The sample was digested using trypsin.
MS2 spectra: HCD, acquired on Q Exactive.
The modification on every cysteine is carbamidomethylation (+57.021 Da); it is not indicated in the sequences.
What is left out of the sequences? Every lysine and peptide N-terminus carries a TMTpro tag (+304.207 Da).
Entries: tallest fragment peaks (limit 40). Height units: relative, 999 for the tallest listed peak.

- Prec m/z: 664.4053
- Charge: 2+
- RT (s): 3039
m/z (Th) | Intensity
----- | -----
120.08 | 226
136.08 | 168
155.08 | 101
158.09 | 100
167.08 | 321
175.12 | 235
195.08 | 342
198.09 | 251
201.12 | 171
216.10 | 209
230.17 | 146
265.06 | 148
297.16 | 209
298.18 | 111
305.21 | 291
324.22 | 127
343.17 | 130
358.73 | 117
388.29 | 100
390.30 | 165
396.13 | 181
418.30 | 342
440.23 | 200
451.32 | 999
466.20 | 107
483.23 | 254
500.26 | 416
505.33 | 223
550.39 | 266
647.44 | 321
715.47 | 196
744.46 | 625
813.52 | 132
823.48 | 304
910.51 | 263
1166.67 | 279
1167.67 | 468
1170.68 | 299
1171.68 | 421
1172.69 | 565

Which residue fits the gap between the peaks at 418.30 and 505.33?
They sit 87.03 apart, and that matches serine (S) (residue mass 87.03).

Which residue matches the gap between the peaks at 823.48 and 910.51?
Peak-to-peak difference 87.03; matches serine (S), residue mass 87.03.

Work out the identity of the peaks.
m/z 158.09: y1-NH3
m/z 175.12: y1
m/z 298.18: int(SPL)
m/z 305.21: cleaved tag
m/z 390.30: a1
m/z 418.30: b1
m/z 483.23: y6-NH3
m/z 500.26: y6
m/z 505.33: b2
m/z 715.47: b4
m/z 823.48: y9
m/z 910.51: y10

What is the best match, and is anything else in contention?
LSPLLPGGGGR
Certainty: 0.99
Could also be: n/a

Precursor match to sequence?
Calculated m/z 664.4045 implies an error of +1.2 ppm.

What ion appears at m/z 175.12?
m/z 175.12, ion y1, the last residue (R), charge 1+.